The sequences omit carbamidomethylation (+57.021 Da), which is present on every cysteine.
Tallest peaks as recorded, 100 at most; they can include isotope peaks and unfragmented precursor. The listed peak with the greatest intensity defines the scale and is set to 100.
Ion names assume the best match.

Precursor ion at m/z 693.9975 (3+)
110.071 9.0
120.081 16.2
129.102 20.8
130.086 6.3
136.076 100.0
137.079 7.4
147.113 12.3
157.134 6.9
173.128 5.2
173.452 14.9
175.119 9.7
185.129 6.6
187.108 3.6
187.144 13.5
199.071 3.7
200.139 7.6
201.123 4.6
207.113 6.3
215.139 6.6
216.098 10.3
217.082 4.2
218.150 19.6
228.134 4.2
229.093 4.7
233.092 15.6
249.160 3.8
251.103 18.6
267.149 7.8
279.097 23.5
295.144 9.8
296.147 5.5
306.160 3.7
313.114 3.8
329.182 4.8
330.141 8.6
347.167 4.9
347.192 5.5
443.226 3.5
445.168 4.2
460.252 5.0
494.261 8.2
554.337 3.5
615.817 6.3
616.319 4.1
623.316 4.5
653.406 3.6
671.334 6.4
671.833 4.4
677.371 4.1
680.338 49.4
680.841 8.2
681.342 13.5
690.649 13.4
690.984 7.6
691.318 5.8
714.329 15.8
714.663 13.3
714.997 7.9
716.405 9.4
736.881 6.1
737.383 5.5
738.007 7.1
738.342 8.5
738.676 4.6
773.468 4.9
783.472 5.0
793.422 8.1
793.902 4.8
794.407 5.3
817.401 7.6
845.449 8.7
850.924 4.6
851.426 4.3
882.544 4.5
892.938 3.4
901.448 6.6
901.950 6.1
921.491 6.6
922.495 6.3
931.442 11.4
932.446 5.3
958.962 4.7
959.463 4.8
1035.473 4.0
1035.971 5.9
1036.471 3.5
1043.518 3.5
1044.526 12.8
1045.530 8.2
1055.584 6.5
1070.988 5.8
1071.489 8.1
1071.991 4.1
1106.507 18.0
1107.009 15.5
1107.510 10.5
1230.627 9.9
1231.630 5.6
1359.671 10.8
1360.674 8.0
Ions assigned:
136.076 imm(Y)
680.338 y5
279.097 b2
129.102 y1-H2O
218.150 y2
251.103 a2
120.081 imm(F)
681.342 y5 13C
1044.526 y8
147.113 y1
931.442 y7
1359.671 y11
216.098 int TN
1230.627 y10
110.071 imm(H)
330.141 int TNN
1045.530 y8 13C
494.261 y4
1360.674 y11 13C
817.401 y6
200.139 y2-H2O
137.079 imm(Y) 13C
901.448 y15++
671.334 y11-H2O++
130.086 y1-NH3
615.817 y10++
736.881 y12++
901.950 y15++ 13C
1231.630 y10 13C
737.383 y12++ 13C
347.192 y3
794.407 y13++ 13C
932.446 y7 13C
793.902 y13++
329.182 y3-H2O
959.463 y16++ 13C
958.962 y16++
229.093 int NN
850.924 y14++
201.123 y2-NH3
671.833 y11-H2O++ 13C
851.426 y14++ 13C
217.082 int DT
445.168 int DTNN
228.134 int NI
616.319 y10++ 13C
199.071 int DT-H2O
187.108 int SV
443.226 int TNNI
892.938 y15-NH3++
Best candidate: YDTNNIESVLNHWFEAK
Probability correct: 99%
Modifications: none; Calculated monoisotopic mass: 2078.9698 Da; Matched intensity: 59%; From protein: Apea-like HEPN domain-containing protein (SMUL_1241, A0AA86AMU0); Residues: 215-231; Stretches of unproven order: S8-V9

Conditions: Organisms in this study: Sulfurospirillum multivorans and Sulfurospirillum cavolei NBRC 109482. Proteolytic enzyme: trypsin. Fragmentation: HCD; instrument: Orbitrap Fusion.